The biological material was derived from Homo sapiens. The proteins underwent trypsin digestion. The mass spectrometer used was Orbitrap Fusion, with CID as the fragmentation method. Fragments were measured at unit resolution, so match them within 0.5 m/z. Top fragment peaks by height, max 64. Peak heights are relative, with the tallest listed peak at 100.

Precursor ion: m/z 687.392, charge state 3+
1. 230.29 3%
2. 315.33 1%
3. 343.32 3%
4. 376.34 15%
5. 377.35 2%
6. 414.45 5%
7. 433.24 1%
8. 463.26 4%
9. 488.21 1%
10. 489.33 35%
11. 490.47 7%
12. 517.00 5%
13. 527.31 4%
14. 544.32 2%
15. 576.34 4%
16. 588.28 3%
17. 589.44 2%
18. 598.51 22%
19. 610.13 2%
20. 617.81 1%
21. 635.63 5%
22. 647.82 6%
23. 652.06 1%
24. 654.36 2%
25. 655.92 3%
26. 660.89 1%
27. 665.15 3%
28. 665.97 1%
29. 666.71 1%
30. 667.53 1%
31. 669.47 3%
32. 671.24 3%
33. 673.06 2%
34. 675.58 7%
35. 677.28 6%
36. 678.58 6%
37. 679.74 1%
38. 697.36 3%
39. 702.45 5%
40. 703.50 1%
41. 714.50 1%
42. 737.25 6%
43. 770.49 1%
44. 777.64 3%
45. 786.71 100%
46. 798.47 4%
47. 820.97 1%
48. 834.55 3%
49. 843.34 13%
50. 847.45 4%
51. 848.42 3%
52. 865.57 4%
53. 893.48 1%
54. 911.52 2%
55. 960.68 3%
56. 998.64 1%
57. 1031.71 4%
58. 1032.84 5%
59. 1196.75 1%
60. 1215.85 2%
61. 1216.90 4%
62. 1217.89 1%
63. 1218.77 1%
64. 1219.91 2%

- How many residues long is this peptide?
  Residues: 12.

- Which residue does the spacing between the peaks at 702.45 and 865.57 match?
  The residue matching the gap of 163.12 is tyrosine (Y), residue mass 163.06.

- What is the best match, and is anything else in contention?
  (+229.16)-QFK(+42.01)TQQYYNVLK(+229.16)
Est. probability: 0.99
Could also be: none

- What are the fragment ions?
  y1 (376.34), y1 13C (377.35), y2 (489.33), y2 13C (490.47), b6++ (517.00), y3 (588.28), b7++ (598.51), b3 (675.58), y4 (702.45), y4 13C (703.50), b10++ (786.71), b11++ or y11-H2O++ (843.34), y5 (865.57)

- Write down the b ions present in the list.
  b3, b6, b7 and b10.

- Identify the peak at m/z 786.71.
  You are looking at b10++ at m/z 786.71, which corresponds to the first 10 residues (QFKTQQYYNV), charge 2+.

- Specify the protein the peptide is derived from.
  Medium-chain acyl-CoA ligase ACSF2, mitochondrial (ACSF2, Q96CM8), residues 180 to 191.

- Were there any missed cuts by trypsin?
  None.